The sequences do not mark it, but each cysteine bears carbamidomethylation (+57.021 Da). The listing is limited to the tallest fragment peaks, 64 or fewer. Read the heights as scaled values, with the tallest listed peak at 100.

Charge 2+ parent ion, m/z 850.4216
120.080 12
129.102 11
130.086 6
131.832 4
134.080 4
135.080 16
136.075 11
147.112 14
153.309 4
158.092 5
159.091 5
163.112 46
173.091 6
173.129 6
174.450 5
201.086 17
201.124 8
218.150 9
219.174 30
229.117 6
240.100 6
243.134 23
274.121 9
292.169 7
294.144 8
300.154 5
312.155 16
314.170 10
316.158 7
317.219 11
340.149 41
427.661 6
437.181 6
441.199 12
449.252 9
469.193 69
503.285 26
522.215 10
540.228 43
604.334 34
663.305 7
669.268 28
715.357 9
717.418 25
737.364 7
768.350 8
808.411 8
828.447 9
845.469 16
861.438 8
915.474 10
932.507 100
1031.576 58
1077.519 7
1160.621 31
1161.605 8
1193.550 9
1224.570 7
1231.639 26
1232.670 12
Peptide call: [Gln->pyro-Glu]-QDLEAEVSQLTGEVAK (prob. 0.99)
Modified residues: cyclisation to pyroglutamate on the N-terminus
Molecular formula: C72H118N18O29
Intensity explained: 71%
Cleavages seen: 12 of 15
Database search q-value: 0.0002
Measured neutral mass: 1698.829 Da
Residues whose order the peaks leave open: Q1-L3, G12-E13
What each peak is: y1-H2O 129.102, y1-NH3 130.086, y1 147.112, internal-EA-CO 173.091, internal-EA 201.086, y2-NH3 201.124, y2 218.150, internal-DL 229.117, internal-LE 243.134, internal-AEV 300.154, a3 312.155, internal-LEA 314.170, y3 317.219, b3 340.149, a4 441.199, b4 469.193, y5 503.285, b5-H2O 522.215, b5 540.228, y6 604.334, b6 669.268, y7 717.418, b7 768.350, y8-NH3 828.447, y8 845.469, y9-NH3 915.474, y9 932.507, y10 1031.576, y11 1160.621, y12 1231.639

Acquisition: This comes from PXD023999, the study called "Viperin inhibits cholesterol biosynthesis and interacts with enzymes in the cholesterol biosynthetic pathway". The biological material was derived from Homo sapiens. Experimental condition: strain: HEK293T; material: cells; genotype: 3x-FLAG empty vector; treatment: anti-FLAG pull-down; extract: anti-FLAG immunoprecipitation. The proteins had been digested by trypsin. Measured on Orbitrap Fusion (HCD).